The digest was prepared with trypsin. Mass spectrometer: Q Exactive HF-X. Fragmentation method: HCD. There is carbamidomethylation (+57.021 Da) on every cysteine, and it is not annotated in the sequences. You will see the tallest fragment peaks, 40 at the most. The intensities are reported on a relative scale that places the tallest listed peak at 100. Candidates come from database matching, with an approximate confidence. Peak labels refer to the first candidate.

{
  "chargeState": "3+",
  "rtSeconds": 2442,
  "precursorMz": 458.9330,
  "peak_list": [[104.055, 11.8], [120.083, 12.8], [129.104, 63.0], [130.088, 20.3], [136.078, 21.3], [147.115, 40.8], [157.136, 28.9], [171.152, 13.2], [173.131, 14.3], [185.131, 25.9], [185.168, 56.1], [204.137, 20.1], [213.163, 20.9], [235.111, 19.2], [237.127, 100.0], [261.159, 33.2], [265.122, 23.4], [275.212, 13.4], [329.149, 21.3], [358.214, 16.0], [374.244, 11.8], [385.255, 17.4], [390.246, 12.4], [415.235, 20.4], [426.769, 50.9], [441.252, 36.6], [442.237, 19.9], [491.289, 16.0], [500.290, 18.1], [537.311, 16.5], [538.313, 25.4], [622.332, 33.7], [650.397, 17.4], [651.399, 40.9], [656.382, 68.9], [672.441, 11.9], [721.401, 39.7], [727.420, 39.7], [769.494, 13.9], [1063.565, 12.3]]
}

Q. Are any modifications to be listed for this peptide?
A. No.

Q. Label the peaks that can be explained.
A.
147.115,y1 +K
275.212,y2 +K
491.289,y4 +SE
622.332,y5 +M
721.401,y6 +V
1063.565,y9 +DNI
213.163,b2 +IV
129.104,y1-H2O
130.088,y1-NH3
185.168,a2
329.149,internal VDN
442.237,internal VDNI
104.055,M immonium

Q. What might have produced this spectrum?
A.
* IVVDNIVMSEKK (almost certain)